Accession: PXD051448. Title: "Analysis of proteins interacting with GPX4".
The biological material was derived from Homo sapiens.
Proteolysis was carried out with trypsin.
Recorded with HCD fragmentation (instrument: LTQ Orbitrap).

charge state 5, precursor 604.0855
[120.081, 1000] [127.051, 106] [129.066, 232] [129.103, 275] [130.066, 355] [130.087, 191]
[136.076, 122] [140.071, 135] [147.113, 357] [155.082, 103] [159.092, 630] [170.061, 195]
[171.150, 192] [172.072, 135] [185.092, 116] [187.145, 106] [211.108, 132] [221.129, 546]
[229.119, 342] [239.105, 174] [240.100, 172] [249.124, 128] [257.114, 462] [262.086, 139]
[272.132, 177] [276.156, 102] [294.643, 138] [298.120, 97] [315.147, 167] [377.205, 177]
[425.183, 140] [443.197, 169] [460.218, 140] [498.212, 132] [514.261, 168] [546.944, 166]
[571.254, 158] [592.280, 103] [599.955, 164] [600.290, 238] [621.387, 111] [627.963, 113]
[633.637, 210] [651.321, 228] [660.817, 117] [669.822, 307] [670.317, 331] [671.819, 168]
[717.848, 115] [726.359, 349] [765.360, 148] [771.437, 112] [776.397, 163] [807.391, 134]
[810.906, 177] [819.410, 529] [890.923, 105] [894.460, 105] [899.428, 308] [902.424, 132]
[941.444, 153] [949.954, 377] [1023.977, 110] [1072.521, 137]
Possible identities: {"(+26.02)-ETWQQGNTFTC(+57.02)SVLHEGLHNHHTEK": "90%"}
PTMs: an acetaldehyde adduct on the N-terminus and carbamidomethylation on C11
Calculated monoisotopic mass: 3015.3682 Da
Intensity explained: 68%
Matched peaks: 147.11 = y1+; 276.16 = y2+; 377.21 = y3+; 514.26 = y4+; 651.32 = y5+; 765.36 = y6+; 902.42 = y7+; 1072.52 = y9+; 669.82 = y11++; 726.36 = y12++; 819.41 = y14++; 899.43 = y15++; 599.96 = y15+++; 949.95 = y16++; 633.64 = y16+++; 257.11 = b2+; 443.20 = b3+; 571.25 = b4+; 129.10 = y1-H2O+; 130.09 = y1-NH3+; 130.07 = y2-NH3++; 249.12 = y4-NH3++; 592.28 = y10-H2O++; 660.82 = y11-H2O++; 717.85 = y12-NH3++; 810.91 = y14-NH3++; 890.92 = y15-NH3++; 941.44 = y16-NH3++; 239.11 = b2-H2O+; 425.18 = b3-H2O+; 229.12 = a2+; 172.07 = GN internal; 262.09 = TC(+57.02) internal; 315.15 = WQ internal; 120.08 = imm(F); 159.09 = imm(W); 600.29 = y15+++ iso1